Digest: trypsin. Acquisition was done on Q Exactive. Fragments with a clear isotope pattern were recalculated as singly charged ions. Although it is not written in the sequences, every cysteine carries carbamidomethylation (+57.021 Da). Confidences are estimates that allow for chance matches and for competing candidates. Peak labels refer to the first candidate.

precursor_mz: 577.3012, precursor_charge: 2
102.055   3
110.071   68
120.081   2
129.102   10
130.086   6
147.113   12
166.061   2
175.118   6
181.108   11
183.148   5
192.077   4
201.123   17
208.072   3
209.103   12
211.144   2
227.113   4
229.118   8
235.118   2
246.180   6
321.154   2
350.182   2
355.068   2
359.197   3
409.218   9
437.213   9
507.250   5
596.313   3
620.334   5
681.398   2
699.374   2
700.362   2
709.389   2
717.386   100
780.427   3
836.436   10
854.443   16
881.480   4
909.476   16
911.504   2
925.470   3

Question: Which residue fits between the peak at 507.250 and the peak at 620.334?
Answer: A residue mass of 113.084, that of leucine or isoleucine (L/I), matches the observed gap of 113.084.

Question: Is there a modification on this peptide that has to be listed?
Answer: None to report.

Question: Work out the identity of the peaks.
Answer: 175.12: y1 | 507.25: y5 | 620.33: y6 | 717.39: y7 | 359.20: y7^2+ | 854.44: y8 | 229.12: b2 | 437.21: b4 | 699.37: y7-18 | 700.36: y7-17 | 836.44: y8-18 | 201.12: a2 | 409.22: a4 | 181.11: int. AH-28 | 183.15: int. PI-28 | 209.10: int. AH | 211.14: int. PI | 235.12: int. HP | 110.07: imm H

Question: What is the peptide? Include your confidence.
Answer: DIAHPISSGTR, probability 99%